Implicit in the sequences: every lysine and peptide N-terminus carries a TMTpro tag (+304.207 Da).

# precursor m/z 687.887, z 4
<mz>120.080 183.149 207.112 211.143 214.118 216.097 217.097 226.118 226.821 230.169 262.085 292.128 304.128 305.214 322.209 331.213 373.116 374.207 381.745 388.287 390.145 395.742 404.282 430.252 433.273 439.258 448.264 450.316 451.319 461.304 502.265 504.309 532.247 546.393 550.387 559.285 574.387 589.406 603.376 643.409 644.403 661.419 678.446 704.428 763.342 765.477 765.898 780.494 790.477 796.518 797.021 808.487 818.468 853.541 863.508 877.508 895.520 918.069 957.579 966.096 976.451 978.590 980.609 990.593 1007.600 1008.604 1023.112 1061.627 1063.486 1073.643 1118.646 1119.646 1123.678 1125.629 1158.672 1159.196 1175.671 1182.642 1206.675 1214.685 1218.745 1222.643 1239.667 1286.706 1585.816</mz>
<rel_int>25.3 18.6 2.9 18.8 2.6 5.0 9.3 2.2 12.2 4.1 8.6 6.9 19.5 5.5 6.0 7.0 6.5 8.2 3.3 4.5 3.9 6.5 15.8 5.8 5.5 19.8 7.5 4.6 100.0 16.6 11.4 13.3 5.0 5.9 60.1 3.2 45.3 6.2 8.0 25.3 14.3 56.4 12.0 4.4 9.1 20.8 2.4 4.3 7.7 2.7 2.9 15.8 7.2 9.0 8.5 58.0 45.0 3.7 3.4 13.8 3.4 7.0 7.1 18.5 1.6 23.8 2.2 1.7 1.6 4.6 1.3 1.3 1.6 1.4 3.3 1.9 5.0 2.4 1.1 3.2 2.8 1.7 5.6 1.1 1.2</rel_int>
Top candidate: VGLSFSLPIYQGGM[Oxidation]VNSQVK
Match confidence: confident, 99%
Share of listed intensity explained: 73%; Cleavages seen: 16 of 19; Precursor neutral mass: 2747.519 Da; Order not fixed by the main ion series: P8-I9, Y10-Q11, V15-N16
Assignments:
y1 451.319
y2 550.387
y3 678.446
y4 765.477
y6 978.590
y7 1125.629
y8 1182.642
y9 1239.667
y11++ 765.898
b1 404.282
b2 461.304
b3 574.387
b4 661.419
b5 808.487
b6 895.520
b7 1008.604
b9 1218.745
y3-NH3++ 331.213
y7-CH4SO 1061.627
y8-CH4SO 1118.646
y9-CH4SO 1175.671
y9-NH3 1222.643
b4-H2O 643.409
b5-H2O 790.477
b6-H2O 877.508
b7-H2O 990.593
a3 546.393
a5 780.494
a7 980.609
int. LP-CO 183.149
int. LP 211.143
int. VN 214.118
int. SQ 216.097
int. GGM[Oxidation] 262.085
int. YQ 292.128
int. PIY 374.207
int. QGGM[Oxidation] 390.145
int. PIYQ 502.265
int. PIYQG 559.285
Imm-F 120.080
intact tag 305.214
y8-CH4SO isotope 1119.646

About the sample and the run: Enzyme: trypsin. MS used: Orbitrap Fusion Lumos.